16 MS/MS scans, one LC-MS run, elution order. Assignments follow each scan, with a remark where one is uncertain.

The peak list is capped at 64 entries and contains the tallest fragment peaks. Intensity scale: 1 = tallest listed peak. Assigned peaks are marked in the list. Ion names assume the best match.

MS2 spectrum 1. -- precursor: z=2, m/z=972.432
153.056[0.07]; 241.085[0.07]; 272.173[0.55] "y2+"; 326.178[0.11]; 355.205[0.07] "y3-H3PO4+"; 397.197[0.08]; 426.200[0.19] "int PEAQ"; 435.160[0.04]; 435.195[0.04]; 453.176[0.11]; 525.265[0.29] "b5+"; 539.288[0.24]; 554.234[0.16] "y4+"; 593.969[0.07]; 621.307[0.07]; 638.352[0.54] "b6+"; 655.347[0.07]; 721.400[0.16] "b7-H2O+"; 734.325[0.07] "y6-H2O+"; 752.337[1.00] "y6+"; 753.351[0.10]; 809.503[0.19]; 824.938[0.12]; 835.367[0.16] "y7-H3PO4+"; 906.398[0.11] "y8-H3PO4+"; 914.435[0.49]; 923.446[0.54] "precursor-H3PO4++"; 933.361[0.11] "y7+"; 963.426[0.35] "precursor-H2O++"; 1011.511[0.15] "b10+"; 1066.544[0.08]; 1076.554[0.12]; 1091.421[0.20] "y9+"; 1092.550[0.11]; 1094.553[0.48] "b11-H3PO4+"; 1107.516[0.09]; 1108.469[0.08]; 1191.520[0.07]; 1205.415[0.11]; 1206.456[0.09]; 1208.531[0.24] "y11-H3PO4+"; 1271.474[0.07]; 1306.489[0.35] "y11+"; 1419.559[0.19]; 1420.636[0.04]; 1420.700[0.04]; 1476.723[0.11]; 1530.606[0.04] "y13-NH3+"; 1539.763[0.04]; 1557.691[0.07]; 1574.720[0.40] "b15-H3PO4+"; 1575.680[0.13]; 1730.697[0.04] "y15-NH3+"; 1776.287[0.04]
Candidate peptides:
* VPEAQITNSAT(ph)PTTT(ph)PR, fairly confident, 95%

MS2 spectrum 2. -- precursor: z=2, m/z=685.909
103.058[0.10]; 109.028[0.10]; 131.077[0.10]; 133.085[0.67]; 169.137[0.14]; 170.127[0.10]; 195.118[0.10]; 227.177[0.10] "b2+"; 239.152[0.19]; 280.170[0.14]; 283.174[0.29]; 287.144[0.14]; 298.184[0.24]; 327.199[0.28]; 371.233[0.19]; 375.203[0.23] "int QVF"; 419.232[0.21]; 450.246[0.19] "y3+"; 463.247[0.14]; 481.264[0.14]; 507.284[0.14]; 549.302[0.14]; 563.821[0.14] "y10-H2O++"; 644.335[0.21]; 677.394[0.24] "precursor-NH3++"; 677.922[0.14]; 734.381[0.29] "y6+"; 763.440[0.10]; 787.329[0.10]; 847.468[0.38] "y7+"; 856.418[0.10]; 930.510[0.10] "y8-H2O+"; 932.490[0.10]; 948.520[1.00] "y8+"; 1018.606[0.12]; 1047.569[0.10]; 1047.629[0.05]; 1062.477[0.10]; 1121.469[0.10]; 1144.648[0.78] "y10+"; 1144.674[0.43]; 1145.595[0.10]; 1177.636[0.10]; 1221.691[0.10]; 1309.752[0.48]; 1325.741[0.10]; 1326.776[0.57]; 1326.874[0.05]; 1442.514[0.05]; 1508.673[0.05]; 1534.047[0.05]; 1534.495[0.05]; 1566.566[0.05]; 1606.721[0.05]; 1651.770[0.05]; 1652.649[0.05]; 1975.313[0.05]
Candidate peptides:
* LIPVTLGQVFQR, leaning, 80%

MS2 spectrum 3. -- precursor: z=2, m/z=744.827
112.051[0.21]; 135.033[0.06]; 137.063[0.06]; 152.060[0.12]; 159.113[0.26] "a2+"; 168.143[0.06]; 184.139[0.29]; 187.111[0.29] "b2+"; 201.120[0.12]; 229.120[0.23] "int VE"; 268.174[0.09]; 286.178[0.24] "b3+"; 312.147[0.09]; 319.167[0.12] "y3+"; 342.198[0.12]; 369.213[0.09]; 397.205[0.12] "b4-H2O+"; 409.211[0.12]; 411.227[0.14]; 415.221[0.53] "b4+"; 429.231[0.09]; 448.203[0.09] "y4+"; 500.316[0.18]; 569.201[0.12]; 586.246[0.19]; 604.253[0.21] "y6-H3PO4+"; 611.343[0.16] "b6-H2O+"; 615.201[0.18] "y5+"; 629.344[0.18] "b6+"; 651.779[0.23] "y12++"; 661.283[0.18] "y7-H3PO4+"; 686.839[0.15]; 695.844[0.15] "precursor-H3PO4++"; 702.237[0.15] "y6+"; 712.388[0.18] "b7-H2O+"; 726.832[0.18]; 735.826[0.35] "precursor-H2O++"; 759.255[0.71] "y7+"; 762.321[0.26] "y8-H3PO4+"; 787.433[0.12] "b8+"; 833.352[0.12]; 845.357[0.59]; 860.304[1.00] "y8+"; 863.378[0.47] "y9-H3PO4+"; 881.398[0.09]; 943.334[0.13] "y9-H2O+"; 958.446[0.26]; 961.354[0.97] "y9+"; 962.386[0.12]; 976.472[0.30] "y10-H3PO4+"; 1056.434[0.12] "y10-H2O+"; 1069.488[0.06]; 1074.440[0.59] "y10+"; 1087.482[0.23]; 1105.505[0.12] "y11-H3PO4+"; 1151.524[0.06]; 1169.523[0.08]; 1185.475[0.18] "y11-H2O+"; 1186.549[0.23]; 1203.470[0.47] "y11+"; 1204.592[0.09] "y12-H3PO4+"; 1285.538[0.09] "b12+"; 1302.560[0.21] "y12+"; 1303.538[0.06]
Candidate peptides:
* SVVELTTGSS(ph)EDGK, fairly confident, 85%
* SVVELTTGS(ph)SEDGK, doubtful, 15%
Same sequence; the site is what is uncertain.

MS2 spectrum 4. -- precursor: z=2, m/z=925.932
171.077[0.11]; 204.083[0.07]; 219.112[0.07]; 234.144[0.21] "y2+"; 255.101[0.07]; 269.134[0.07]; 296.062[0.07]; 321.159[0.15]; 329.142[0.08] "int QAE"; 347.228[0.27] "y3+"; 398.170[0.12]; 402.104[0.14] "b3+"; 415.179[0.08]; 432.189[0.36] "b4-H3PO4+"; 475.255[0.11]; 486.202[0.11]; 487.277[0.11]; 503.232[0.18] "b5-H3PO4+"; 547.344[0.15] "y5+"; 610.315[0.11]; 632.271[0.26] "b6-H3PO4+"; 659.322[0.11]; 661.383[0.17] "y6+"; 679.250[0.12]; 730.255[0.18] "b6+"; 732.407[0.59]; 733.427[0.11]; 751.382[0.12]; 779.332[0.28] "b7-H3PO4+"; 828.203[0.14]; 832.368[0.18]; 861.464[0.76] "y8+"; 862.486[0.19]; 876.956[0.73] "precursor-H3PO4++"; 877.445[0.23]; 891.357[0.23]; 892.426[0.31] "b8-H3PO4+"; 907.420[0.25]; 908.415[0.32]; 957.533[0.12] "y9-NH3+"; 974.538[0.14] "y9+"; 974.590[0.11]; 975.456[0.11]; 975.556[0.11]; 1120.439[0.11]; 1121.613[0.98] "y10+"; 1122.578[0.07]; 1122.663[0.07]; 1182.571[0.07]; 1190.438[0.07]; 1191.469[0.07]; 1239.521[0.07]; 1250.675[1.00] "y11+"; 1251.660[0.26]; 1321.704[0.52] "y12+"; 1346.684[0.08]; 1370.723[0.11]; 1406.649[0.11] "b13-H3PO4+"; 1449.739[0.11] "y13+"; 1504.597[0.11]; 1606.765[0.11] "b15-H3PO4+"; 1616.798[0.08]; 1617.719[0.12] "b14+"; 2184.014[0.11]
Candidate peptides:
* S(ph)FSQAEFLEANTVLSK, fairly confident, 90%
* SFS(ph)QAEFLEANTVLSK, doubtful, 5%
Same sequence; the site is what is uncertain.

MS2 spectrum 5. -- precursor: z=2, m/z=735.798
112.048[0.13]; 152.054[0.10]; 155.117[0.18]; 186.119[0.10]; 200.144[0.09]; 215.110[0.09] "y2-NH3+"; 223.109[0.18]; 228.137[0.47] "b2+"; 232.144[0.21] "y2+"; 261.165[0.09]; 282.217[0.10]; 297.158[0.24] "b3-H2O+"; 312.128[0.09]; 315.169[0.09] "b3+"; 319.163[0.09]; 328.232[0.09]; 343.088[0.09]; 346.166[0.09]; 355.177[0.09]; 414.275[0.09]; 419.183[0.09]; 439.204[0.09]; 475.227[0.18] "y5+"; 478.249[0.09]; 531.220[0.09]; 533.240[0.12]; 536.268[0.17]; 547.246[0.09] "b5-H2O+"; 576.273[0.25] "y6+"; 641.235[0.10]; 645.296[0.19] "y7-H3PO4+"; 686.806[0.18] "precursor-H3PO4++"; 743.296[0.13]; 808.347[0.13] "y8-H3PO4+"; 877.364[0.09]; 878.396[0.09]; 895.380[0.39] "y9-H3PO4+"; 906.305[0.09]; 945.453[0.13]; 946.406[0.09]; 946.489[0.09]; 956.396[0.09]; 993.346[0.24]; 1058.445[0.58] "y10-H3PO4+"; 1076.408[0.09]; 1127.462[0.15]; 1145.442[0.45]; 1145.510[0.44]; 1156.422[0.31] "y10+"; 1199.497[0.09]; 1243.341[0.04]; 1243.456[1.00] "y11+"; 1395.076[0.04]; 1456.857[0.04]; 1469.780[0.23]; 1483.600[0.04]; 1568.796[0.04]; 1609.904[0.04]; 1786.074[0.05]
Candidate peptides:
* NLSYSYS(ph)TGADGR, confident, 98%

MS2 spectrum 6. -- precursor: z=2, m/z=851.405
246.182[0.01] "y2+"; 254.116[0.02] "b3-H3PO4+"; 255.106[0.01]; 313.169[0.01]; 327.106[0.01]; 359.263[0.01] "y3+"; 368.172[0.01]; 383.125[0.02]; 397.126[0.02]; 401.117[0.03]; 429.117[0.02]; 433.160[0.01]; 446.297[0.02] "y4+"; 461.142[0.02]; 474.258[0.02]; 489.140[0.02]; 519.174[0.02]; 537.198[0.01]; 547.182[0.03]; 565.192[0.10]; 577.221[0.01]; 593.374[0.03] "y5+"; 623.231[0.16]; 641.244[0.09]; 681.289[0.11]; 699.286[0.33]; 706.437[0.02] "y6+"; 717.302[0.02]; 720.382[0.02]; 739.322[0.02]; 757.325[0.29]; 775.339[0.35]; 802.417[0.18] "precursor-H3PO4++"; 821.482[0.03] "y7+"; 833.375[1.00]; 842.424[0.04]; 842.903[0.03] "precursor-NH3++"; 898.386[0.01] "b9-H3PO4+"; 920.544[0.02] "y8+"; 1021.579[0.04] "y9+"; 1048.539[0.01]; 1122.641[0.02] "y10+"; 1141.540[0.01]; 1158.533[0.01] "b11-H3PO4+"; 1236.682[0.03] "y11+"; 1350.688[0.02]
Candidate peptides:
* S(ph)PSNNTTVDIFSIVK, leaning, 75%
* SPS(ph)NNTTVDIFSIVK, doubtful, 10%
Same sequence; the site is what is uncertain.

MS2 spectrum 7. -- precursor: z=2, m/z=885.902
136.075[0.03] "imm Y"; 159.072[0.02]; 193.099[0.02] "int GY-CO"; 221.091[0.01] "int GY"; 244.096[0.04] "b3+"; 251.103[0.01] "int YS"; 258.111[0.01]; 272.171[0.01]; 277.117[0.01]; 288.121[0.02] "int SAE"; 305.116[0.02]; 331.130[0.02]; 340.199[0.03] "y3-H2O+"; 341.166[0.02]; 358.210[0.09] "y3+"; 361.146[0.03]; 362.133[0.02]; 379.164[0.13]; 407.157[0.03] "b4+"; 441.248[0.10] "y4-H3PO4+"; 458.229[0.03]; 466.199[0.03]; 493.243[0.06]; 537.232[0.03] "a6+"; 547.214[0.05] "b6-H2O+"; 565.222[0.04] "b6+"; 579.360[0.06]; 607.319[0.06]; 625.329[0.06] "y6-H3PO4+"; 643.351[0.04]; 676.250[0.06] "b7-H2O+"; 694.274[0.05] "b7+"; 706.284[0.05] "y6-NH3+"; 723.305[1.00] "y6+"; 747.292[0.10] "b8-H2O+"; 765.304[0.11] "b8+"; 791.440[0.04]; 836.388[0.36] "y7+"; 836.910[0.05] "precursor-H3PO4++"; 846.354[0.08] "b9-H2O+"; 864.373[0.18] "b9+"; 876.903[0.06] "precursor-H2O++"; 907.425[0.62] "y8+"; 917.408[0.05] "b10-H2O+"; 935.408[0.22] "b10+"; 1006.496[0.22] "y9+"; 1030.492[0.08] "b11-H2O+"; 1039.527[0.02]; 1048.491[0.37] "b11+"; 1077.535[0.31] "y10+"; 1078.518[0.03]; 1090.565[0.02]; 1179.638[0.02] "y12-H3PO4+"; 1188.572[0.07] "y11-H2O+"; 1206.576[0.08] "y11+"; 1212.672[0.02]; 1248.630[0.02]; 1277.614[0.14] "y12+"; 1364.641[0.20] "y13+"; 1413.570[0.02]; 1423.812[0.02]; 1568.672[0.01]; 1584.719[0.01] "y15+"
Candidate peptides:
* GEGYSAEAVALPST(ph)PNK, fairly confident, 85%
* GEGYSAEAVALPS(ph)TPNK, doubtful, 15%
Same sequence; the site is what is uncertain.

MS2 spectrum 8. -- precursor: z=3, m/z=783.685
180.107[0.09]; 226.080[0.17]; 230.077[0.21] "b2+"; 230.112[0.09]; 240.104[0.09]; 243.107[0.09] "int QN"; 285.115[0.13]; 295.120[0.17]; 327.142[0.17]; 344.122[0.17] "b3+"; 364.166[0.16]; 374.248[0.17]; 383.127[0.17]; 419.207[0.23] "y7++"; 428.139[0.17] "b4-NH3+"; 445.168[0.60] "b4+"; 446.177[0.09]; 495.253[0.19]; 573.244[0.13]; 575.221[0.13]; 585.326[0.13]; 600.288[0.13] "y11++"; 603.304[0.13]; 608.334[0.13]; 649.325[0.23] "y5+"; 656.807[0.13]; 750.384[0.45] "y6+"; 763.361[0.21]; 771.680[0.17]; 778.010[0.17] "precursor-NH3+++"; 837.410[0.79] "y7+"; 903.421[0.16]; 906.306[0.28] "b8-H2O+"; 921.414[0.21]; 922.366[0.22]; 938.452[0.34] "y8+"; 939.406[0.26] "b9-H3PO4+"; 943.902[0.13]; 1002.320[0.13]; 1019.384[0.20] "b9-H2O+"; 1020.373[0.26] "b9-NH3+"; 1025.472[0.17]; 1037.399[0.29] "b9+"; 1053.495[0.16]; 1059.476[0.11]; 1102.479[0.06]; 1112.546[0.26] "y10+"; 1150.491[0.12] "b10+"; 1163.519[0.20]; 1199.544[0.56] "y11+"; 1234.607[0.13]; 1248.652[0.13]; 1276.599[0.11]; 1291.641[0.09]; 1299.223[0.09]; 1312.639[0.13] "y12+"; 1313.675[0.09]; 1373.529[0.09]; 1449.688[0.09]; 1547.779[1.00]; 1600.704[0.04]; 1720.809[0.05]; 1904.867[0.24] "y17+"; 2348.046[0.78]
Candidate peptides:
* DNNTPS(ph)QSIISSSTSTM(ox)QNLK, fairly confident, 90%
* DNNTPSQS(ph)IISSSTSTM(ox)QNLK, doubtful, 5%
Same sequence; the site is what is uncertain.

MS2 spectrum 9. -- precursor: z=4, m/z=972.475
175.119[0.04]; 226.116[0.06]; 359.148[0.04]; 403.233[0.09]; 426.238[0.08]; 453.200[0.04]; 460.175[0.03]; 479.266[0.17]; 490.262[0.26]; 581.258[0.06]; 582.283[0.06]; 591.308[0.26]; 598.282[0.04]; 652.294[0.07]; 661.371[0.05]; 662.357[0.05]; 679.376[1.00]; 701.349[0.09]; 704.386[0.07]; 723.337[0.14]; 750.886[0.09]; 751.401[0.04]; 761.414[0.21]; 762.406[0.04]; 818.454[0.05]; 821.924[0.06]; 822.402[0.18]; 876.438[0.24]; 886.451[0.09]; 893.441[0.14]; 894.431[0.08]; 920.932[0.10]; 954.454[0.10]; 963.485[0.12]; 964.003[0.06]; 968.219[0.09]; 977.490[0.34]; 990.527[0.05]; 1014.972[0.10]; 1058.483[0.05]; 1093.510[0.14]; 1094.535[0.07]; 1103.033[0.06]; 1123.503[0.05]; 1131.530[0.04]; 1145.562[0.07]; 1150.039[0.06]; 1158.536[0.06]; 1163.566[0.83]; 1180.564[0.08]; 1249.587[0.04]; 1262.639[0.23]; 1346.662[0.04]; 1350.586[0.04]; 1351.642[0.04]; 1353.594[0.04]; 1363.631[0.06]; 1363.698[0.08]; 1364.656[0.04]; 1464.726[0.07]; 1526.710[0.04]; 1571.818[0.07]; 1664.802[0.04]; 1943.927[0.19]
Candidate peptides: no reliable match

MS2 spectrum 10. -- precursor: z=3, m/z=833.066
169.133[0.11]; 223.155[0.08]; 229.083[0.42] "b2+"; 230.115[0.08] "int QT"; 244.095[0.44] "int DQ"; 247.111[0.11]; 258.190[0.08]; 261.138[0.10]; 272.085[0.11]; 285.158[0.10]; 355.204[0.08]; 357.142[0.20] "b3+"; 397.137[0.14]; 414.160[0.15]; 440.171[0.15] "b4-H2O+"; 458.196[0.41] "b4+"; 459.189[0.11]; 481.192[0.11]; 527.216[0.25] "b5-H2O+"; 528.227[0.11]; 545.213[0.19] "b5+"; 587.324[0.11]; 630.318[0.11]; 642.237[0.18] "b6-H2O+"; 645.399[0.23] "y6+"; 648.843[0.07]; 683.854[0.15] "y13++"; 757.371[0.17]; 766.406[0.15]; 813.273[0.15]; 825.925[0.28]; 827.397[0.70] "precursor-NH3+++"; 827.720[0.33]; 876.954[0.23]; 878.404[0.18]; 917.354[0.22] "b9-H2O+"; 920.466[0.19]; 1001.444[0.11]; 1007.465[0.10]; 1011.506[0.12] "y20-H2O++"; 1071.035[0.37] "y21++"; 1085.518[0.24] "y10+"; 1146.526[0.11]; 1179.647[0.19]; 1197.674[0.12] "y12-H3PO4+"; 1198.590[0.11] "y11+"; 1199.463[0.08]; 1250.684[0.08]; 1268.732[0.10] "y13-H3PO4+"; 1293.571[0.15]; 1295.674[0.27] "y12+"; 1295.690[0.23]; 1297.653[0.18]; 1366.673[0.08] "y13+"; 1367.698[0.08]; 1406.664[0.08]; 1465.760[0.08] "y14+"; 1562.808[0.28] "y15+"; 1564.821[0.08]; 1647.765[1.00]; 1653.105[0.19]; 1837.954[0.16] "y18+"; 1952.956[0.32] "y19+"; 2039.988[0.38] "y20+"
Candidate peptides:
* (ac)-ADQTSDSTSPVAPLSVSS(ph)PTATKK, leaning, 65%
* (ac)-ADQTSDSTSPVAPLSVS(ph)SPTATKK, doubtful, 25%
* (ac)-ADQTSDSTSPVAPLS(ph)VSSPTATKK, doubtful, 5%
Same sequence; the site is what is uncertain.

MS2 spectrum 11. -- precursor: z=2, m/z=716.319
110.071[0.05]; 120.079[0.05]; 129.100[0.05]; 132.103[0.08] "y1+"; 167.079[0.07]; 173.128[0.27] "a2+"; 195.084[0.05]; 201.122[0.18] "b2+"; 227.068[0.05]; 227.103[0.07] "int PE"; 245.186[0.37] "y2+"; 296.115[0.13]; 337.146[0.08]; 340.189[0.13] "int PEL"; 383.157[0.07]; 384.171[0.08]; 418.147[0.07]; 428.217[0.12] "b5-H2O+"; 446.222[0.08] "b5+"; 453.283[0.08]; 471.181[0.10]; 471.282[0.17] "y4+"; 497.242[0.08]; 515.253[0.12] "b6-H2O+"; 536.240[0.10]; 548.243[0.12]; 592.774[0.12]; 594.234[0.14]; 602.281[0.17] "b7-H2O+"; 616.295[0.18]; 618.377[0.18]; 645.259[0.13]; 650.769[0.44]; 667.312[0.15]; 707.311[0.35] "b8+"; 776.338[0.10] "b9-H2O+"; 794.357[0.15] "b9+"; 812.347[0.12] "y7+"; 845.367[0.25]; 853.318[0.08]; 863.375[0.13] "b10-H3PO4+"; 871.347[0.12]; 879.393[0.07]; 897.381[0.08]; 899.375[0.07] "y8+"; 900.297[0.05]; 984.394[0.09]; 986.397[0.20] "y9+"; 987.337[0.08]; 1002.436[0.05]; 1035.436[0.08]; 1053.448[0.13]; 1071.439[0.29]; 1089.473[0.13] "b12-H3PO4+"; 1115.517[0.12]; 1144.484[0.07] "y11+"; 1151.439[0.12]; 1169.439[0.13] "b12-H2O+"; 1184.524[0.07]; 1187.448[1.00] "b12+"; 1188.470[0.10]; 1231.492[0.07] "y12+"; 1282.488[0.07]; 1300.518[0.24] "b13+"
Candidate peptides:
* TVSGTSSSSS(ph)PELI, fairly confident, 90%

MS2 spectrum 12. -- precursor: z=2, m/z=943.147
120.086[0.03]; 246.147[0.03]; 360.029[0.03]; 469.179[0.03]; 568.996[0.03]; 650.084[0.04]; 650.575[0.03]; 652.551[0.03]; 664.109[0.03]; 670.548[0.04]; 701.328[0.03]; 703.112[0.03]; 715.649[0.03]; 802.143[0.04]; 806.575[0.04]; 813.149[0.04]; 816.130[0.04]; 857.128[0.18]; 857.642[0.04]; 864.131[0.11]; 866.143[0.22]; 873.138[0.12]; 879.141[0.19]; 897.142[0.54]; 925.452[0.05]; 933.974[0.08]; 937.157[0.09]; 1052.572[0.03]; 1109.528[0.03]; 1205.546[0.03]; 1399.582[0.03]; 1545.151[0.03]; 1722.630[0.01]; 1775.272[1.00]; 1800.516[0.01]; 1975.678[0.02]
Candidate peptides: unidentified

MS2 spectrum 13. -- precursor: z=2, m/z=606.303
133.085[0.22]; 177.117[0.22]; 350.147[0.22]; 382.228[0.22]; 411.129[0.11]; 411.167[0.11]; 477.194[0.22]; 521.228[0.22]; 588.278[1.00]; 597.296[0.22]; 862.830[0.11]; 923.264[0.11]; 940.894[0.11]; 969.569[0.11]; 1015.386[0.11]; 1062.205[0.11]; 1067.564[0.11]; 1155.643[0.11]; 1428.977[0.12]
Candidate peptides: unidentified

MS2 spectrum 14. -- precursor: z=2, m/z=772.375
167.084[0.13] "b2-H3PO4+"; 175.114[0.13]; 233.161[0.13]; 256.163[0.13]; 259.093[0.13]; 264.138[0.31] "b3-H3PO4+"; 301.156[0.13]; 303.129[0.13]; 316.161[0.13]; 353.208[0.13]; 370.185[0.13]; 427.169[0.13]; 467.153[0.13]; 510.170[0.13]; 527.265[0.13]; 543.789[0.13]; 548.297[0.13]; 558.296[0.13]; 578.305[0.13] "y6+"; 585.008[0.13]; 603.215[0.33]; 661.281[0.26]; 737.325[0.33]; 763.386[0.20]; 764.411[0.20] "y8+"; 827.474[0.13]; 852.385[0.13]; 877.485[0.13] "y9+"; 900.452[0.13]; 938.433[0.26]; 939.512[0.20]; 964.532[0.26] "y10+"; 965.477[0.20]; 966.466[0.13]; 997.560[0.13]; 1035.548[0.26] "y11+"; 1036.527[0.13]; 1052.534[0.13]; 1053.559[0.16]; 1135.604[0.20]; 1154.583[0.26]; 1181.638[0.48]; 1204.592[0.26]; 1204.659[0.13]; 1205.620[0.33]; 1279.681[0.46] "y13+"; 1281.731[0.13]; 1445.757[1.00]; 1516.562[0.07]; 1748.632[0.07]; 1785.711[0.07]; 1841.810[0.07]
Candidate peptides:
* S(ph)PPFASLSVSASSVK, fairly confident, 95%

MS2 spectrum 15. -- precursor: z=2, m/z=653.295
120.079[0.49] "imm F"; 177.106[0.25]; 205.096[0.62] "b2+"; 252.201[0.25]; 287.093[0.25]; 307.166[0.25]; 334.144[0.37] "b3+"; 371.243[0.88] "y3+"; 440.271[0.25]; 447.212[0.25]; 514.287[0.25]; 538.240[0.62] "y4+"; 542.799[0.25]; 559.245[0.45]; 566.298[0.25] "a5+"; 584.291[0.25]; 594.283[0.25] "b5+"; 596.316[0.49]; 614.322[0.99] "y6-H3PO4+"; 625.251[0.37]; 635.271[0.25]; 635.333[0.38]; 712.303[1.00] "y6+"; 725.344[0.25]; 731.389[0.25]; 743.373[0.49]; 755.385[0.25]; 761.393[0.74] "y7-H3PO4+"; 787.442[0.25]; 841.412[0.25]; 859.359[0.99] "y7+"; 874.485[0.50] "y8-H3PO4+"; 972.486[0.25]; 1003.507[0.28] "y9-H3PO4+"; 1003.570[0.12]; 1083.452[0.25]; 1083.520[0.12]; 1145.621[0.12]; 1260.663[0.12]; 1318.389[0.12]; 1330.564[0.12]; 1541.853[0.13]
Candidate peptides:
* GFELFSSS(ph)PVR, fairly confident, 85%
* GFELFSS(ph)SPVR, doubtful, 10%
* GFELFS(ph)SSPVR, doubtful, 5%
Same sequence; the site is what is uncertain.

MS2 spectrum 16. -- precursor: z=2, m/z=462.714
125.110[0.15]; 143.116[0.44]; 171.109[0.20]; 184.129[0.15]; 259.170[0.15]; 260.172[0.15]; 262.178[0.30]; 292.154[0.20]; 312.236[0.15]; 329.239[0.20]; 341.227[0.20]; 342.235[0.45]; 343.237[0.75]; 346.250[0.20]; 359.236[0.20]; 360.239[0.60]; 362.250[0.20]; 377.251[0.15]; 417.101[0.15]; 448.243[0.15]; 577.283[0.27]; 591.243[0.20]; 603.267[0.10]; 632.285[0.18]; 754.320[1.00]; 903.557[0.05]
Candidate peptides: no confident match

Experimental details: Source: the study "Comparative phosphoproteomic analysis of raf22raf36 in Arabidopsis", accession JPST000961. Sample origin: Arabidopsis thaliana. Phosphopeptide-enriched protein digests from Arabidopsis plants analysed by LC-MS/MS on a TripleTOF 5600. Protein digestion was performed with trypsin. Note that the instrument was TripleTOF 5600.